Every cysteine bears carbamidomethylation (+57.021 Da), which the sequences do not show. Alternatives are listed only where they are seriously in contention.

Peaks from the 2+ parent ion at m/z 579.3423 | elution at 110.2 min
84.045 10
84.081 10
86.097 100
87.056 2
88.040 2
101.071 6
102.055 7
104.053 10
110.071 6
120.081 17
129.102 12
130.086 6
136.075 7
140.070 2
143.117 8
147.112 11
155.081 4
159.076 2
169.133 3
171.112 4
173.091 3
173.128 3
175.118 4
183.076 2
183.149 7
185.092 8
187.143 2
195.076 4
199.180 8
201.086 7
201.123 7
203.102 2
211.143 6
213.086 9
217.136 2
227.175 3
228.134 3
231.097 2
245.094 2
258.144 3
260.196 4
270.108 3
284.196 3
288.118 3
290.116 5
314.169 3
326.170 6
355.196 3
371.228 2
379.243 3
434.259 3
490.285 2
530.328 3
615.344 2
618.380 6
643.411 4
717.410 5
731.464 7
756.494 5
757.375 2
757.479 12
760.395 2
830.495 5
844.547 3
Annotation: 147.11 y1 | 434.26 y4 | 757.48 y7 | 379.24 y7²⁺ | 231.10 b2 | 288.12 b3 | 129.10 y1-H2O | 130.09 y1-NH3 | 213.09 b2-H2O | 270.11 b3-H2O | 102.06 a1 | 203.10 a2 | 143.12 internal GL-CO | 159.08 internal TG | 171.11 internal GL | 173.13 internal LS-CO | 183.15 internal LP-CO | 199.18 internal LL-CO | 201.12 internal LS | 211.14 internal LP | 227.18 internal LL | 84.05 imm(E-H2O) | 84.08 imm(K-NH3) | 86.10 imm(L/I)
Assignment: ETGLPLLSLSK - very strong
Mass error: -0.3 ppm
Bonds covered: 5 of 10
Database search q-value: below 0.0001
From protein: Plectin (pleca, A0A671YRC3)
Location: 3405-3415
Taxon: Sparus aurata
Observed mass: 1156.670 Da
Likely also present: DPIINITELK (2+, m/z 578.33): 260.20 y2 | 326.17 b3 | 490.29 y4 | 717.41 y6 | 830.50 y7

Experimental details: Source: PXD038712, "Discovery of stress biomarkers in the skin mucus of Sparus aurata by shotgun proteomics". Source organism: Sparus aurata. The sample: material: skin mucus; treatment: hypoxia. The sample was digested using trypsin. Which instrument? Q Exactive.